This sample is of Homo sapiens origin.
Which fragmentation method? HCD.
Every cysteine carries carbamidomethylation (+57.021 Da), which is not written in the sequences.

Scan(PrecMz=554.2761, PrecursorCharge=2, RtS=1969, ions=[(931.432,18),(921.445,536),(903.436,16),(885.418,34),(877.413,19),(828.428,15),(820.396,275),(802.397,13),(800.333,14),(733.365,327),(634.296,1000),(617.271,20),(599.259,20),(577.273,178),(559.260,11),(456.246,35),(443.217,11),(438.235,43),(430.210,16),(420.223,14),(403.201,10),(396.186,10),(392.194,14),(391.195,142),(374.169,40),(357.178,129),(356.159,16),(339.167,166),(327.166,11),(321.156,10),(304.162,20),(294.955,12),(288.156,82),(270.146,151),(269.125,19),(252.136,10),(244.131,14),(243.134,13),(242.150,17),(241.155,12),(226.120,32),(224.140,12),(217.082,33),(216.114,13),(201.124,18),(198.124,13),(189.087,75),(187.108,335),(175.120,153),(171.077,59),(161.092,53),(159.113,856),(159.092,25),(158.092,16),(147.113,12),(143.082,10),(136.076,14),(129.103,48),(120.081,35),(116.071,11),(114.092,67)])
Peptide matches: {"SVTSVGWSER": 0.99}
Modifications: none
Chemical formula: C47H74N14O17
Calculated monoisotopic mass: 1106.5356 Da
Precursor error: +1.8 ppm
Intensity explained: 86%
Backbone bonds with an ion: 8 of 9
Taxon: Homo sapiens
Stretches of unproven order: S1-V2
Peak assignments: y1-17 158.092; imm W 159.092; a2 159.113; internal-TS-28 161.092; internal-TS-18 171.077; y1 175.120; b2 187.108; internal-TS 189.087; internal-VT 201.124; internal-SE 217.082; internal-SVG-18 226.120; internal-SVG 244.131; b3-18 270.146; b3 288.156; y2 304.162; b4-18 357.178; y3-17 374.169; y3 391.195; internal-SVGW 430.210; b5-18 456.246; y4-18 559.260; y4 577.273; y5-17 617.271; y5 634.296; y6 733.365; y7 820.396; y8-18 903.436; y8 921.445